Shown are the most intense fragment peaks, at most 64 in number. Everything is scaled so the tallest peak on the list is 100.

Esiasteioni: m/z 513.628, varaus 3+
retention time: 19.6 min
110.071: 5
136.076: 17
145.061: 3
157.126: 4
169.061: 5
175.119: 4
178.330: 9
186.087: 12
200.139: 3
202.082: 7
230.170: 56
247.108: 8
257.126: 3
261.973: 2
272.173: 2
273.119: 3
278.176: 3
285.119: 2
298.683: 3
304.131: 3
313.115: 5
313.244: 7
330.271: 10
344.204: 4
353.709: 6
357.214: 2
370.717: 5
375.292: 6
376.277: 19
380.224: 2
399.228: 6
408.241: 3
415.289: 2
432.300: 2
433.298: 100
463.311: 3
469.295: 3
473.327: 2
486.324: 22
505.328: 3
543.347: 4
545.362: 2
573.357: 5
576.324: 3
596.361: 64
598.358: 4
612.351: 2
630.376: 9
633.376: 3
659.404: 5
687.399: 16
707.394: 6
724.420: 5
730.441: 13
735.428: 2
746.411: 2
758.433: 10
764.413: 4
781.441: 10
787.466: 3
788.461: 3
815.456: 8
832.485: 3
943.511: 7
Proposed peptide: K(+229.16)QSGGAGQYGK(+229.16), good, 90%; (+229.16)-KQSGGAGQYGK(+229.16), speculative, 5%
Chemical formula: C61[13C]8H113N17[15N]2O20 | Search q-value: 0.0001 | From protein: Elongation factor G, mitochondrial (GFM1, Q96RP9) | Position in protein: 541-551 | Residues whose order the peaks leave open: K1-Q2
What each peak is (best match):
  376.277 y1 +K(+229.16)
  433.298 y2 +G
  596.361 y3 +Y
  298.683 y3^2+
  724.420 y4 +Q
  781.441 y5 +G
  486.324 b2 +K(+229.16)Q
  573.357 b3 +S
  630.376 b4 +G
  687.399 b5 +G
  344.204 b5^2+
  758.433 b6 +A
  815.456 b7 +G
  943.511 b8 +Q
  415.289 y2-18
  707.394 y4-17
  764.413 y5-17
  469.295 b2-17
  278.176 b3-18^2+
  370.717 b6-18^2+
  399.228 b7-18^2+
  330.271 a1
  545.362 a3
  659.404 a5
  730.441 a6
  787.466 a7
  145.061 int(SG)
  186.087 int(GQ)
  202.082 int(SGG)
  257.126 int(AGQ)
  273.119 int(QSG)
  136.076 Y immonium
  230.170 cleaved tag

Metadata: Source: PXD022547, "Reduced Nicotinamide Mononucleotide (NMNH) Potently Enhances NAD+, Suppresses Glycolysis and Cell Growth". Source species: Homo sapiens. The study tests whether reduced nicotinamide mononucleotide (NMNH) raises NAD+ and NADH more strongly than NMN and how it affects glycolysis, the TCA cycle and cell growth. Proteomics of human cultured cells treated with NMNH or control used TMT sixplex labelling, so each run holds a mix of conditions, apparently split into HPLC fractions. Sample conditions: material: cultured cells. Proteolytic enzyme: trypsin. Instrument and fragmentation method: Orbitrap Fusion Lumos, HCD.